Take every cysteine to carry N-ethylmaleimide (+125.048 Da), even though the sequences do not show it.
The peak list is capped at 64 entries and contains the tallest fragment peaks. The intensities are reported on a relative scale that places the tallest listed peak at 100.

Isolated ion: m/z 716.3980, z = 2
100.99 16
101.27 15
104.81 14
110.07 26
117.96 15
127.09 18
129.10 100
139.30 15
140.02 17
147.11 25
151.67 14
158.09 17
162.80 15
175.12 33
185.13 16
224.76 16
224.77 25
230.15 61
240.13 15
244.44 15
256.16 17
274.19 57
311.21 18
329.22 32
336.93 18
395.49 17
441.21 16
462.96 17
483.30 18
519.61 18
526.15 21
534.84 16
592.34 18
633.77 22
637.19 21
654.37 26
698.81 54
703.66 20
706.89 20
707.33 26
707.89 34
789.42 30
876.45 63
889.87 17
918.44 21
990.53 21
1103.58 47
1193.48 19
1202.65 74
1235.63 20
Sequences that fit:
1. TKVNLSSSQAIQR	probable
Modified residues: none; Formula: C59H106N20O21; Monoisotopic mass: 1430.7841 Da; Precursor error: -1.9 ppm; Matched intensity: 31%; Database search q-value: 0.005; Order taken from the database: T1-K2, N4-L5, S7-Q12
Peak identities:
y1-NH3 158.09
y1 175.12
b2 230.15
b3-H2O 311.21
b3 329.22
parent-NH3^2+ 707.89
y7 789.42
y8 876.45
y10 1103.58
y11 1202.65

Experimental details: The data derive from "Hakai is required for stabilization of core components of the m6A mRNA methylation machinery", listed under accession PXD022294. Derived from Drosophila melanogaster. The sample: strain: S2R+; material: cells; genotype: control knockdown (lacZ dsRNA). The digest was prepared with trypsin. Acquisition: HCD on Q Exactive Plus.